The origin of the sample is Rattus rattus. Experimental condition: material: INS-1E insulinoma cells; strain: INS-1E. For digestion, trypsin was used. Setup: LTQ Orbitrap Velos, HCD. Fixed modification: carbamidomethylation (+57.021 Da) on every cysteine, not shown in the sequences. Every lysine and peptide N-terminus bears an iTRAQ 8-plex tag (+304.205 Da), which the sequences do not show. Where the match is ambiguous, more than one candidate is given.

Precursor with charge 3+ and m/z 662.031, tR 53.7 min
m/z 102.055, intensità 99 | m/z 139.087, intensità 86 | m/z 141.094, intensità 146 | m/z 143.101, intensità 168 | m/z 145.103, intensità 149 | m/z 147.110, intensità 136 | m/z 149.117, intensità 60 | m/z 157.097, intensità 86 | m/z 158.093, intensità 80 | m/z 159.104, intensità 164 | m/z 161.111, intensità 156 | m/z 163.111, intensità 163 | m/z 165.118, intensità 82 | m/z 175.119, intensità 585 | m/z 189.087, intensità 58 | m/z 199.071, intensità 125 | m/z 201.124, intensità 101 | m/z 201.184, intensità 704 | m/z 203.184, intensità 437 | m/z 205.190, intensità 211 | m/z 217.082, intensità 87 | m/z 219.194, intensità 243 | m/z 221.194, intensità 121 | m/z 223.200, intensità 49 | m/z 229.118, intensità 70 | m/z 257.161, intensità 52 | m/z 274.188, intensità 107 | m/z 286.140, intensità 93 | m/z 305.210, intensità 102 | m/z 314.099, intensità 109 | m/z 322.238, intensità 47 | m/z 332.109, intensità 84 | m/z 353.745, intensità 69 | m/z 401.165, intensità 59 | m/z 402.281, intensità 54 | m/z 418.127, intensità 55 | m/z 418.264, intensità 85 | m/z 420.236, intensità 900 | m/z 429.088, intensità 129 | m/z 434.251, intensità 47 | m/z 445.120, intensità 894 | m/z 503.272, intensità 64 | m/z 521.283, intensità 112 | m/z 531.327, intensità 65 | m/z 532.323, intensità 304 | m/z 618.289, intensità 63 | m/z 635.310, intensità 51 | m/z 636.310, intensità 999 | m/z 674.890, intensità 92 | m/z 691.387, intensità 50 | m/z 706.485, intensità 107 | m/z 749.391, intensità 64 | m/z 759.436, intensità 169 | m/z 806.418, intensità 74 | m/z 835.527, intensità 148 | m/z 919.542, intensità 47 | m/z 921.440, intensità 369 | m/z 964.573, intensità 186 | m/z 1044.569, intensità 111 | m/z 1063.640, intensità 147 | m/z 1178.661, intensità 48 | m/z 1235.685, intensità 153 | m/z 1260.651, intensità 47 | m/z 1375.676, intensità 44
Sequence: DTDLGDVEEKVR, 0.99
Elemental formula: C70[13C]14H142N22[15N]2O30; Monoisotopic mass: 1983.0734 Da; Backbone bonds with an ion: 11 of 11; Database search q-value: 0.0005; Precursor neutral mass: 1983.071 Da
Ions assigned:
* 102.055 = imm(E)
* 158.093 = y1-NH3
* 175.119 = y1
* 189.087 = int(TD-CO)
* 199.071 = int(TD-H2O)
* 201.124 = int(DL-CO)
* 217.082 = int(TD)
* 229.118 = int(DL)
* 257.161 = y2-NH3
* 274.188 = y2
* 286.140 = int(DLG)
* 305.210 = intact tag
* 353.745 = y3^2
* 401.165 = int(DLGD)
* 418.264 = y4^2
* 420.236 = b1
* 503.272 = b2-H2O
* 521.283 = b2
* 532.323 = y6^2
* 636.310 = b3
* 674.890 = y9^2
* 691.387 = int(EEK)
* 706.485 = y3
* 749.391 = b4
* 806.418 = b5
* 835.527 = y4
* 921.440 = b6
* 964.573 = y5
* 1063.640 = y6
* 1178.661 = y7
* 1235.685 = y8